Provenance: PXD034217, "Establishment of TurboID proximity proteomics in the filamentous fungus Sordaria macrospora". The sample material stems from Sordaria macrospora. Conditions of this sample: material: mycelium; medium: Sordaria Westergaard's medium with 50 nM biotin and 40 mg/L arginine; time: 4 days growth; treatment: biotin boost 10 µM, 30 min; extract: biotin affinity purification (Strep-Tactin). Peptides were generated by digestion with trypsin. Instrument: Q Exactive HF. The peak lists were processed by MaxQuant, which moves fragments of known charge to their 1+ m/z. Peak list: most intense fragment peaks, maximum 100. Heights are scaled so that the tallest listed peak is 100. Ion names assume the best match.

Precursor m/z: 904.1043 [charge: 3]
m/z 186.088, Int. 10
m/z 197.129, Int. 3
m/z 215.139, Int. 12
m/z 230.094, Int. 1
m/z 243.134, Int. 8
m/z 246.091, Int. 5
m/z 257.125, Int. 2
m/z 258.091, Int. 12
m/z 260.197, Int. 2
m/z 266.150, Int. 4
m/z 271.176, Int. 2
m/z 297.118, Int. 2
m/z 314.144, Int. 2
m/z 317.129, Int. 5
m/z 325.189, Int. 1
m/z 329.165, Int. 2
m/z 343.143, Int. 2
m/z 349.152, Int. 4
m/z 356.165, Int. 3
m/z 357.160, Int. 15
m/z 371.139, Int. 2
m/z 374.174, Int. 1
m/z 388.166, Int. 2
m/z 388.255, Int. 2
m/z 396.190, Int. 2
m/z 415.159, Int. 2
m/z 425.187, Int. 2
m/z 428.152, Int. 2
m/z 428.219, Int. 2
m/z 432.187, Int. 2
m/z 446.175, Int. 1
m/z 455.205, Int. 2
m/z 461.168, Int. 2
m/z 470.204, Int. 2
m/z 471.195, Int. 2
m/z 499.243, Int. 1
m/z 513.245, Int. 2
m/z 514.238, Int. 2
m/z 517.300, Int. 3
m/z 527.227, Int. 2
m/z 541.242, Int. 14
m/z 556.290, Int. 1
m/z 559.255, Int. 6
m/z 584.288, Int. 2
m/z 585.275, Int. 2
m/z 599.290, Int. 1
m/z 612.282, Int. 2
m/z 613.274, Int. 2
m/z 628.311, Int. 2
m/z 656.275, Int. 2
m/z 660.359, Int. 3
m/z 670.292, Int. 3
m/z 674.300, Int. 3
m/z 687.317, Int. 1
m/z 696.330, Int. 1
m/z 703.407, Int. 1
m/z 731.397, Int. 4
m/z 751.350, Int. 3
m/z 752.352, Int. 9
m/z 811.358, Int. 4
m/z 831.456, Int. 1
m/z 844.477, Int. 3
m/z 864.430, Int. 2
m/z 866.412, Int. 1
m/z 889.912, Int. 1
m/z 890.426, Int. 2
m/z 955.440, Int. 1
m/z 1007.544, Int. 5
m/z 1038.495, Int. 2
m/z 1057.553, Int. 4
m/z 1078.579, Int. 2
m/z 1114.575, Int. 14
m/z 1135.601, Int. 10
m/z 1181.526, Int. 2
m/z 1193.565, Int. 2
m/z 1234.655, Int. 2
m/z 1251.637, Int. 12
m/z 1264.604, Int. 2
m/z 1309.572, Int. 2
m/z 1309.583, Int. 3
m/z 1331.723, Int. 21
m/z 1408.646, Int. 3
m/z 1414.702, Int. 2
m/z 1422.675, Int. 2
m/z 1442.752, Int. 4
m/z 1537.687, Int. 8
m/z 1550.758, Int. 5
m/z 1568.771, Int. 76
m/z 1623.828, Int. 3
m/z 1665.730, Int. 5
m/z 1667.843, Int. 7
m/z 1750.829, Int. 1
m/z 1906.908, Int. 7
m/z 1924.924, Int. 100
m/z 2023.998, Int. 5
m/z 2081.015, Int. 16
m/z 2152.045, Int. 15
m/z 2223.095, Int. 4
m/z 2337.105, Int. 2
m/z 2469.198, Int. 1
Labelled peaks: {"260.197": "y2 +LK", "388.255": "y3 +Q", "517.300": "y4 +E", "703.407": "y6 +SV", "831.456": "y7 +Q", "1057.553": "y9 +PE", "1114.575": "y10 +G", "1251.637": "y11 +H", "1414.702": "y12 +Y", "1568.771": "y14 +PG", "1667.843": "y15 +V", "1924.924": "y17 +PC[Carbamidomethyl]", "2023.998": "y18 +V", "2081.015": "y19 +G", "2152.045": "y20 +A", "2223.095": "y21 +A", "2337.105": "y22 +N", "243.134": "b2 +EI", "374.174": "b3 +M", "559.255": "b5 +NA", "687.317": "b7 +AG", "1750.829": "b17", "1550.758": "y14-H2O", "1906.908": "y17-H2O", "356.165": "b3-H2O", "470.204": "b4-H2O", "471.195": "b4-NH3", "541.242": "b5-H2O", "612.282": "b6-H2O", "613.274": "b6-NH3", "670.292": "b7-NH3", "866.412": "b9-NH3", "215.139": "a2", "186.088": "internal NA", "197.129": "internal VP", "230.094": "internal PC[Carbamidomethyl]-CO", "246.091": "internal MN", "257.125": "internal NAA", "258.091": "internal PC[Carbamidomethyl]", "314.144": "internal NAAG", "317.129": "internal MNA", "325.189": "internal AGVP", "357.160": "internal VPC[Carbamidomethyl]", "388.166": "internal MNAA", "455.205": "internal PGYH", "674.300": "internal PC[Carbamidomethyl]VPGY"}
Ranking:
1) EIMNAAGVPC[Carbamidomethyl]VPGYHGPEQSVEQLK: 99%
Precursor mass error: +0.7 ppm
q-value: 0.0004